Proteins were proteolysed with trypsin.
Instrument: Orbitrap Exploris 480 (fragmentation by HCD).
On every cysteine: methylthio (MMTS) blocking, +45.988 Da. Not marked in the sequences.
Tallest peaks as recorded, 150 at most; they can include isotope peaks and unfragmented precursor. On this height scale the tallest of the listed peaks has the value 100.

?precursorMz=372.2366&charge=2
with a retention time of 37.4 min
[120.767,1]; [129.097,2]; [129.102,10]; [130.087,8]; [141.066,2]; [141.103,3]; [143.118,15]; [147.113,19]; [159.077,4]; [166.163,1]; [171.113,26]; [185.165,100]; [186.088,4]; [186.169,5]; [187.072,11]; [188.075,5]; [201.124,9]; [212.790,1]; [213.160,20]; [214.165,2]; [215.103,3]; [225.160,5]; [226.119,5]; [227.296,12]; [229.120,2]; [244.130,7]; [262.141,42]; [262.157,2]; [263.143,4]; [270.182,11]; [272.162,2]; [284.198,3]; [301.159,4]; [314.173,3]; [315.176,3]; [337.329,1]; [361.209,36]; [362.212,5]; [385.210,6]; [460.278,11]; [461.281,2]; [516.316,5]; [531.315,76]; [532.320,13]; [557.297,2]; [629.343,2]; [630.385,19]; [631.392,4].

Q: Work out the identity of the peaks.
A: 147.113 = y1 +K; 262.141 = y2 +D; 361.209 = y3 +V; 460.278 = y4 +V; 531.315 = y5 +A; 630.385 = y6 +V; 213.160 = b2 +LV; 284.198 = b3 +A; 129.102 = y1-H2O; 130.087 = y1-NH3; 244.130 = y2-H2O; 185.165 = a2; 143.118 = int VA-CO; 171.113 = int VA; 215.103 = int VD; 270.182 = int VAV; 314.173 = int VVD; 385.210 = int AVVD; 186.169 = a2+i; 214.165 = b2+i; 263.143 = y2+i; 362.212 = y3+i; 461.281 = y4+i; 532.320 = y5+i; 631.392 = y6+i

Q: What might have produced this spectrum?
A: LVAVVDK
P(correct): 0.99
Other contenders: n/a

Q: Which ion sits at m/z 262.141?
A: m/z 262.141 is y2: the last 2 residues (DK), charge 1+.

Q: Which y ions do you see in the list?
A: y1, y2, y3, y4, y5 and y6.